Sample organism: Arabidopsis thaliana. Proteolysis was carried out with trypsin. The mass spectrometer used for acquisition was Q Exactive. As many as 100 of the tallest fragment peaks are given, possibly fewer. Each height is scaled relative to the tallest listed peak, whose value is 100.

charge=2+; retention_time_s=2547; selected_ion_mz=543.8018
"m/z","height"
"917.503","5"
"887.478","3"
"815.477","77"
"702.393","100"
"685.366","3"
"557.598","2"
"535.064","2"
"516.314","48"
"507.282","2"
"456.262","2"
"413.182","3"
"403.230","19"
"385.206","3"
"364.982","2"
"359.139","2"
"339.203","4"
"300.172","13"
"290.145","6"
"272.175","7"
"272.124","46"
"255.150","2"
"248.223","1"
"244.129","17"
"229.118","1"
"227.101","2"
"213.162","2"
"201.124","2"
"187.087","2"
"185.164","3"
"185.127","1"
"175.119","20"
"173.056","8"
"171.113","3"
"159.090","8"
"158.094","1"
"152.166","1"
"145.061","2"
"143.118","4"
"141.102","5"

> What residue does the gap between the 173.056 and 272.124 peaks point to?
The gap amounts to 99.068; the matching residue is valine (V) at residue mass 99.068.

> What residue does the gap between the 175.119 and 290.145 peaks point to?
The gap amounts to 115.026; the matching residue is aspartate (D) at residue mass 115.027.

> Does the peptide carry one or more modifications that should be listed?
No modification to report.

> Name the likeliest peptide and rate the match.
DGVLWLIDR, confident, 99%

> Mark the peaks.
145.061 -> a2, 158.094 -> y1-NH3, 159.090 -> imm(W), 173.056 -> b2, 175.119 -> y1, 185.164 -> internal-VL-CO, 201.124 -> internal-ID-CO, 213.162 -> internal-VL, 229.118 -> internal-ID, 244.129 -> a3, 272.124 -> b3, 272.175 -> internal-LW-CO, 290.145 -> y2, 300.172 -> internal-LW, 385.206 -> b4, 403.230 -> y3, 456.262 -> internal-GVLW, 516.314 -> y4, 685.366 -> y5-NH3, 702.393 -> y5, 815.477 -> y6

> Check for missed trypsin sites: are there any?
The peptide contains none.

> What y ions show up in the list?
y1, y2, y3, y4, y5 and y6.

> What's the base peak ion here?
The m/z 702.393 peak is y5, meaning the last 5 residues (WLIDR), charge 1+.

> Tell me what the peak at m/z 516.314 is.
The m/z 516.314 peak is y4, meaning the last 4 residues (LIDR), charge 1+.